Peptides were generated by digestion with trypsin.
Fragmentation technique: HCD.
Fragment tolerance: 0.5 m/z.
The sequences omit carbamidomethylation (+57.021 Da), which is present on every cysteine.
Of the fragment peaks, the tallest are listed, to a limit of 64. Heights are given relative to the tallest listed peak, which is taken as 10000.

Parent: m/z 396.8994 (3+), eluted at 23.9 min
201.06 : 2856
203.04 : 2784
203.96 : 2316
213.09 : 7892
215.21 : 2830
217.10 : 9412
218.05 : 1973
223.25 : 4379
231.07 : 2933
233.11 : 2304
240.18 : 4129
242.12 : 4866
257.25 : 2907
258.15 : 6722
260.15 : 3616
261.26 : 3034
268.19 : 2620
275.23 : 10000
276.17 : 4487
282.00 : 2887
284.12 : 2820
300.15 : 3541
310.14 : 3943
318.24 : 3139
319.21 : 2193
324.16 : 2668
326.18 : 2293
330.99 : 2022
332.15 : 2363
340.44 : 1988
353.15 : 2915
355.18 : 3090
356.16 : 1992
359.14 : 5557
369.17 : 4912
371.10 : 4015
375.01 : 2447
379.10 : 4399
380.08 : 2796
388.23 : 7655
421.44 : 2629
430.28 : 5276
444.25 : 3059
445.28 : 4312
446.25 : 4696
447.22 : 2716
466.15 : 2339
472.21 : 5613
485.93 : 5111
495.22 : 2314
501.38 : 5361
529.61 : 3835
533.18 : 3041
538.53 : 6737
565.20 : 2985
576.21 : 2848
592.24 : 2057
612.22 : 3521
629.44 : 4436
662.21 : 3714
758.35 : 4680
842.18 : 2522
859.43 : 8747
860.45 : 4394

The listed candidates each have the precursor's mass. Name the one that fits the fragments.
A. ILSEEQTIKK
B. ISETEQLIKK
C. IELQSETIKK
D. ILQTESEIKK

B fits best. Number of matched b and y ions: 3 for A, 11 for B, 6 for C and 4 for D.

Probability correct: 99%
Fragment assignments:
y2	275.23
y3	388.23
y4	501.38
y5	629.44
y7	859.43
y7++	430.28
y8++	495.22
y9++	538.53
b2	201.06
y2-H2O	257.25
y7 iso1	860.45